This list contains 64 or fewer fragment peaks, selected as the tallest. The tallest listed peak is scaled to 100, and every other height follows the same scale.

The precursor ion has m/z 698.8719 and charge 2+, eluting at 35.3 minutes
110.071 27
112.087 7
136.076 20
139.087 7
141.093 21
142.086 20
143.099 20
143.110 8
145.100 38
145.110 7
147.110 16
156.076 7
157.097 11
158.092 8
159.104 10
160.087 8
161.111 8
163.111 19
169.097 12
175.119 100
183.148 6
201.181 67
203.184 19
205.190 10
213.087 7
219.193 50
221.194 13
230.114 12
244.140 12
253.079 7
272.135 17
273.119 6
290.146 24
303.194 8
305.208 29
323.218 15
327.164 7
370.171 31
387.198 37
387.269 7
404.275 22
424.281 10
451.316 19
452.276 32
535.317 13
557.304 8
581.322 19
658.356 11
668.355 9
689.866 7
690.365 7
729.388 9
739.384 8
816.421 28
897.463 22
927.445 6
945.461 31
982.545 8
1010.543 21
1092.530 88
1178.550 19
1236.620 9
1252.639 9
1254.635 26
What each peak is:
mz,ion
175.119,y1
290.146,y2
387.198,y3
557.304,y5
658.356,y6
729.388,y7
816.421,y8
945.461,y9
452.276,b1
581.322,b2
668.355,b3
739.384,b4
897.463,b6
1010.543,b7
158.092,y1-NH3
272.135,y2-H2O
273.119,y2-NH3
370.171,y3-NH3
927.445,y9-H2O
424.281,a1
982.545,a7
689.866,p-H2O^2
690.365,p-NH3^2
230.114,int. ATG
112.087,Imm-R-NH3
Top candidate: (itraq8)-FESATGLPN(deam)R
Match confidence: 50%
Runners-up: (itraq8)-FESATGIPN(deam)R - 50%
The I/L forms fit the peaks equally well.

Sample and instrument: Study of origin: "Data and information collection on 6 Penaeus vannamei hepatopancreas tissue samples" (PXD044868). Origin (species): Penaeus vannamei. Sample conditions: material: hepatopancreas; treatment: white spot syndrome virus infection; time: 12 h post infection. enzyme=trypsin. Mass spectrometer: Q Exactive HF.